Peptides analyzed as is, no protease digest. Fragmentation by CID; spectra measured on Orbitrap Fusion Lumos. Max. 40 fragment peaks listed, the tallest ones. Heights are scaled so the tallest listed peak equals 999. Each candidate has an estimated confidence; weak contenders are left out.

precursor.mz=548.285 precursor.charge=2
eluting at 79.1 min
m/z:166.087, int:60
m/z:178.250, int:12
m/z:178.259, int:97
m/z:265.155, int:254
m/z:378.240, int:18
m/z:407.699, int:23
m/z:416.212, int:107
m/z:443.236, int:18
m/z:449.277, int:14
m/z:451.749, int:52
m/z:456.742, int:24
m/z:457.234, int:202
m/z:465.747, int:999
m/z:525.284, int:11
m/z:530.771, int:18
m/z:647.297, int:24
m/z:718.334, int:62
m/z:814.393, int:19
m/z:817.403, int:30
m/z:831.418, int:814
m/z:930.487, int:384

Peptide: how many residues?
It contains 9 residues.

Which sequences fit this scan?
1. THFNFAIVF | very strong, 99%

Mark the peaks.
166.087 y_1, 265.155 y_2, 378.240 y_3, 407.699 b_7-NH3++, 416.212 b_7++, 449.277 y_4, 456.742 b_8-H2O++, 457.234 b_8-NH3++, 465.747 b_8++, 647.297 b_5, 718.334 b_6, 814.393 b_7-NH3, 831.418 b_7, 930.487 b_8

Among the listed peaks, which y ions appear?
y1, y2, y3 and y4.